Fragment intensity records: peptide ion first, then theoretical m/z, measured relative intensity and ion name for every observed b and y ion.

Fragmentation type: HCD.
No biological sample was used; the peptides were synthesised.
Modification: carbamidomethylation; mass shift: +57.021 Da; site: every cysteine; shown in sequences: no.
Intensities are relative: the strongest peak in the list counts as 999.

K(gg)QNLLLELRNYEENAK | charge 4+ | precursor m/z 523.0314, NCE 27
689.85;999 <y11 2+> / 633.31;390 <y10 2+> / 598.33;370 <b4> / 746.39;340 <y12 2+> / 568.79;160 <y9 2+> / 485.25;140 <b3> /
711.41;110 <b5> / 460.24;40 <y11 3+> / 147.11;30 <y1> / 371.20;30 <b2> / 461.24;30 <y4> / 802.94;30 <y13 2+> /
859.96;30 <y14 2+> / 299.67;20 <b4 2+> / 332.19;20 <y3> / 356.21;20 <b5 2+> / 512.25;20 <y8 2+> / 218.15;10 <y2> /
824.50;10 <b6>

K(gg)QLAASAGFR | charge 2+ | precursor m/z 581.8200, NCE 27
792.44;999 <y8> / 679.35;599 <y7> / 608.32;290 <y6> / 371.20;230 <b2> / 484.29;230 <b3> / 537.28;190 <y5> /
920.49;190 <y9> / 555.32;100 <b4> / 379.21;60 <y3> / 450.25;60 <y4> / 626.36;60 <b5> / 175.12;40 <y1> /
713.39;20 <b6> / 784.43;20 <b7> / 988.52;10 <b9>

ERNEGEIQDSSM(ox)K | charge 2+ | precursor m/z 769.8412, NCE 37
1071.47;999 <b9> / 715.30;869 <b6> / 828.38;529 <b7> / 956.44;360 <b8> / 147.11;320 <y1> / 468.21;250 <y4> /
294.15;230 <y2> / 529.24;220 <b4> / 1245.53;210 <b11> / 1158.50;170 <b10> / 381.18;120 <y3> / 536.24;100 <b9 2+> /
286.15;90 <b2> / 586.26;90 <b5> / 583.24;80 <y5> / 711.30;80 <y6> / 400.19;70 <b3> / 705.32;50 <y12 2+> /
478.73;40 <b8 2+> / 579.75;40 <b10 2+> / 824.38;40 <y7> / 1010.45;40 <y9> / 1392.57;40 <b12> / 414.70;20 <b7 2+> /
358.15;10 <b6 2+>

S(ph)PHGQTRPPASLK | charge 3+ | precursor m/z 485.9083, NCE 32
527.80;999 <y10 2+> / 147.11;430 <y1> / 596.33;290 <y11 2+> / 612.37;170 <y6> / 260.20;70 <y2> / 347.23;40 <y3> /
598.76;40 <b11 2+> / 265.06;30 <b2> / 306.69;30 <y6 2+> / 644.86;30 <y12 2+> / 402.12;20 <b3> / 435.26;20 <y8 2+> /
499.29;20 <y9 2+> / 869.52;20 <y8> / 997.58;20 <y9> / 1054.60;20 <y10>

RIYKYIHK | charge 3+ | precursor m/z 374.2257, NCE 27
433.26;999 <b3> / 561.35;799 <b4> / 487.78;709 <b7 2+> / 560.32;629 <y4> / 270.19;539 <b2> / 284.17;440 <y2> /
147.11;370 <y1> / 397.26;350 <y3> / 724.41;210 <b5> / 280.66;180 <y4 2+> / 837.50;160 <b6> / 362.71;130 <b5 2+>

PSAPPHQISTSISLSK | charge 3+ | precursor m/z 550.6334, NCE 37
697.89;999 <y13 2+> / 234.14;849 <y2> / 185.09;619 <b2> / 358.18;509 <b7 2+> / 434.26;509 <y4> / 822.46;470 <y8> /
147.11;450 <y1> / 600.83;370 <y11 2+> / 935.54;360 <y9> / 353.18;330 <b4> / 587.29;270 <b6> / 347.23;260 <y3> /
294.15;250 <b6 2+> / 1297.71;230 <y12> / 450.23;200 <b5> / 256.13;180 <b3> / 634.38;170 <y6> / 649.36;160 <y12 2+> /
1063.60;120 <y10> / 547.34;110 <y5> / 735.42;110 <y7> / 1200.66;110 <y11> / 915.47;50 <b9> / 414.72;40 <b8 2+> /
715.35;40 <b7> / 1103.55;40 <b11>

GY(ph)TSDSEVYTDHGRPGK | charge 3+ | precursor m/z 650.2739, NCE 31
824.88;999 <y15 2+> / 774.36;859 <y14 2+> / 301.06;799 <b2> / 730.84;410 <y13 2+> / 673.33;380 <y12 2+> / 651.37;300 <y6> /
402.11;280 <b3> / 1030.51;240 <y9> / 867.44;220 <y8> / 515.76;170 <y9 2+> / 565.29;160 <y10 2+> / 514.31;140 <y5> /
301.19;130 <y3> / 766.40;110 <y7> / 326.19;100 <y6 2+> / 1129.57;80 <y10> / 629.81;40 <y11 2+> / 434.23;30 <y8 2+> /
820.24;30 <b7> / 383.70;20 <y7 2+>

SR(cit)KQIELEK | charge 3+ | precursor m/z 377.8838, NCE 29
147.11;999 <y1> / 389.24;969 <y3> / 518.28;779 <y4> / 444.26;549 <y7 2+> / 276.16;500 <y2> / 501.28;310 <b4> /
759.42;310 <y6> / 631.37;290 <y5> / 245.12;120 <b2> / 743.40;50 <b6> / 251.14;40 <b4 2+> / 373.22;40 <b3> /
887.52;40 <y7>